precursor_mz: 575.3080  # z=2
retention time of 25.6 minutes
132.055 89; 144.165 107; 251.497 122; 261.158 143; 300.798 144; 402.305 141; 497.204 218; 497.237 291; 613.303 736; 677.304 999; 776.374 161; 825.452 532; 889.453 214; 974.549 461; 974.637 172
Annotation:
| m/z | ion |
|---|---|
| 677.30 | y6 |
| 776.37 | y7 +V |
| 889.45 | y8 +I |
| 261.16 | b2 +FI |
| 613.30 | y6-CH4SO |
Putative peptide: FIIVPGSM[Oxidation]NR (prob. 0.90)
Precursor mass error: +0.2 ppm
Explained intensity: 50%
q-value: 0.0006
Source protein: Protein kinase domain-containing protein (SS50377_18364, V6LC62)
Position in protein: 619-628
Neutral mass: 1148.601 Da
Residues the ladder does not order: F1-I2, P5-R10

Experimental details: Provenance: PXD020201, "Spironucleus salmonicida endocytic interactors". Sample source (organism): Spironucleus salmonicida. Proteins were proteolysed with trypsin. Spectrometer: Orbitrap Fusion Lumos.